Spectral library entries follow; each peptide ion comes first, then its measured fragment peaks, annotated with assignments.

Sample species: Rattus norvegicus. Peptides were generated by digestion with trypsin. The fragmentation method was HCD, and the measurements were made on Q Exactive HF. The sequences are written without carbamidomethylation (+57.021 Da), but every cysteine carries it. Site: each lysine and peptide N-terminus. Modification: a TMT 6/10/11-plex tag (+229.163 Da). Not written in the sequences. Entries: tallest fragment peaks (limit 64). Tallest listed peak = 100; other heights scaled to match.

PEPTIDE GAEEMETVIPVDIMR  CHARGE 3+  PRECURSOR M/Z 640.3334
102.056|15 immonium E
104.054|16 immonium M
120.081|4
136.076|3
169.134|8 internal PV-28
173.129|4 internal TV-28
175.119|10 y1
195.077|6
197.129|4 internal PV
201.124|4 internal TV
213.087|13
216.773|3
216.792|4
216.811|3
230.171|6 intact tag
261.091|3 internal EM
289.133|3 y2-17
304.304|3
312.155|10 internal PVD
344.128|6
365.700|10 y6^2+
376.277|5
397.244|4
419.244|17 y3
425.240|4 internal IPVD
447.313|3
480.222|10
487.273|8 b3
489.229|4
490.320|2
515.759|7
518.351|2
534.271|12 y4
588.321|4 a4
616.315|45 b4
620.356|4
633.357|9
634.349|3
688.390|4
689.347|6
713.366|4 y6-17
717.449|3
719.362|3 a5
730.393|100 y6
747.355|28 b5
801.478|3
802.434|7
843.479|24 y7
848.392|3
876.398|21 b6
933.423|4
942.556|7
943.539|3
944.558|2
949.446|3 a7
959.437|30 b7-18
977.446|22 b7
986.458|2
1004.470|3
1043.601|5 y9
1048.504|2
1058.507|6 b8-18
1076.512|13 b8
1189.594|3 b9
Assignment confidence: 0.99

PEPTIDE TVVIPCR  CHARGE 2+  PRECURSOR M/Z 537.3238
101.071|6
102.056|10
104.054|6
110.072|100
112.087|9 immonium R-17
120.081|19
136.076|12
149.045|7
156.077|90
158.093|12 y1-17
167.056|8
175.119|72 y1
217.204|14
227.115|17
230.171|68 intact tag
248.181|24
299.062|26
301.061|8
304.160|6
315.260|9
329.241|6
331.218|8 b1
343.255|12
345.197|7
349.245|6
376.277|27
377.238|21
415.176|14 y3-17
416.037|13
430.289|8 b2
433.300|6
446.254|7
473.334|9
492.308|5
501.325|5
509.272|30
510.289|9
528.802|7 precursor-17^2+
529.360|16 b3
544.299|5
588.319|12
591.373|10
642.445|18 b4
644.354|7 y5
645.311|6
673.327|19
690.446|6
698.398|6
701.403|21
729.430|9
732.333|14
743.422|6 y6
747.463|7
758.410|6
786.419|16
820.490|5
844.459|8
848.479|24
899.506|9 b6
900.498|6
915.504|11
916.495|28
917.496|28
919.508|34
Assignment confidence: 0.95

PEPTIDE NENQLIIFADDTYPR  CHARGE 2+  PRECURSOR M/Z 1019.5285
112.087|4 immonium R-17
113.277|16
113.287|4
113.333|21
113.343|5
113.389|10
120.081|3 immonium F
136.076|7 immonium Y
138.055|4
140.082|3
175.120|8 y1
204.087|5
212.140|3
230.171|29 intact tag
247.197|4
255.145|33 y2-17
272.172|20 y2
316.219|4 a1
344.214|22 b1
376.275|7
418.206|6 y3-17
435.236|8 y3
445.262|9 a2
449.167|3 internal FADD
463.307|4
471.266|5
473.256|28 b2
490.287|3
527.810|4
536.283|100 y4
587.300|17 b3
604.326|5
651.311|54 y5
687.364|10 a4
715.360|31 b4
766.337|6 y6
800.448|8 a5
828.443|41 b5
837.376|11 y7
913.530|3 a6
924.508|4 b6-17
941.527|50 b6
984.442|24 y8
997.514|7
1010.533|8
1011.018|51 precursor-17^2+
1054.611|34 b7
1097.527|26 y9
1201.677|9 b8
1210.609|16 y10
1272.692|4
1273.696|5
1323.694|12 y11
1387.741|17 b10
1451.765|6 y12
1485.752|3 b11-17
1502.769|20 b11
1565.799|10 y13
1694.825|5
1766.867|4
1808.907|4
1809.887|4
1879.974|4
1880.930|13
Assignment confidence: 0.99